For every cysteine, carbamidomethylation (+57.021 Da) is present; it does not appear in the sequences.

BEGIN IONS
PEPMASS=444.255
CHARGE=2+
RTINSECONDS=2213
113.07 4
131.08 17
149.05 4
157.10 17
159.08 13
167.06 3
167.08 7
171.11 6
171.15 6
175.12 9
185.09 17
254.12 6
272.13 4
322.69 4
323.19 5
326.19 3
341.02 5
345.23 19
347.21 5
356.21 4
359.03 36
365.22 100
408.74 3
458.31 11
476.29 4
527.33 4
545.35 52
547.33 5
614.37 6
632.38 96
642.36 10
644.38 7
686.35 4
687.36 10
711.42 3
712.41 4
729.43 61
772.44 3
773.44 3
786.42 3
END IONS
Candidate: ASPSSLGLR (0.99)
Mods: none
Molecular formula: C37H66N12O13
Explained intensity: 79%
Species: Homo sapiens
Neutral mass: 886.495 Da
Assigned peaks: [(175.12, "y(1)+"), (345.23, "y(3)+"), (458.31, "y(4)+"), (545.35, "y(5)+"), (632.38, "y(6)+"), (729.43, "y(7)+"), (365.22, "y(7)++"), (408.74, "y(8)++"), (159.08, "b(2)+"), (527.33, "y(5)-H2O+"), (614.37, "y(6)-H2O+"), (711.42, "y(7)-H2O+"), (712.41, "y(7)-NH3+"), (356.21, "y(7)-H2O++"), (131.08, "a(2)+"), (157.10, "internal-SP-CO"), (167.08, "internal-SP-H2O"), (171.11, "internal-LG"), (185.09, "internal-SP"), (254.12, "internal-SPS-H2O"), (272.13, "internal-SPS")]

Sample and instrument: Derived from Homo sapiens. The data were collected using HCD fragmentation.